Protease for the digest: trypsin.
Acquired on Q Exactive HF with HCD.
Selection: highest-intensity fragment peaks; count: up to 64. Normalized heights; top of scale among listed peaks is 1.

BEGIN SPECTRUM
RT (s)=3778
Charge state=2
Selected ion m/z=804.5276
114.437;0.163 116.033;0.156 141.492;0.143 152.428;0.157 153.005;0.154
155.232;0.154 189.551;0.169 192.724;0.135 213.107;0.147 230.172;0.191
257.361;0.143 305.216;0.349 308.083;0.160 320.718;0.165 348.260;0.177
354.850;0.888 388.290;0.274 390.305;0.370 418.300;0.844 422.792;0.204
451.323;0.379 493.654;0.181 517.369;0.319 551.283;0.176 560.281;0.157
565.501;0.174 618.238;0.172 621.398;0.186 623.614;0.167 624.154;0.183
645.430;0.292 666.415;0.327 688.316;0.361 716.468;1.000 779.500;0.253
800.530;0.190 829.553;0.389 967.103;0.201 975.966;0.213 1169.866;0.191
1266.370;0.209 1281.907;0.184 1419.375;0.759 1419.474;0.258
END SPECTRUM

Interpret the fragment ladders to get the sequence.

Converting the precursor at m/z 804.5276 (2+) to neutral mass gives 1607.041 Da.

Stepping through the y ions from the C-terminus, beginning from water plus a proton (19.018):
y1 451.323: +432.305 = K(+304.21)
y3 666.415: +215.092 = possibly N + T, or Q + S
y4 779.500: +113.085 = L/I
From the last y ion to the intact peptide (MH+): 828.55 = a stretch that the mass alone does not identify

b fragments, read from the N-terminus, starting with one proton (1.007):
b1 418.300: +417.293 = L/I with the terminal +304.21
b2 517.369: +99.069 = V
b3 645.430: +128.061 = Q
b4 716.468: +71.038 = A
b5 829.553: +113.085 = L/I

That gives [+304.2071]-LVQALL[gap 215.092]K[+304.2071]; these steps do not settle the rest. Each L may be isoleucine.

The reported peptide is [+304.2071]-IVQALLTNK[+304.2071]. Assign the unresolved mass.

215.092 = TN (calculated 215.091)
Whole peptide: calculated 1607.027 Da, measured 1607.041.

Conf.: 0.99
Marked peaks: 716.47 is b4 | 418.30 is b1 | 829.55 is b5 | 451.32 is y1 | 390.31 is a1 | 305.22 is intact tag | 666.42 is y3 | 517.37 is b2 | 645.43 is b3 | 779.50 is y4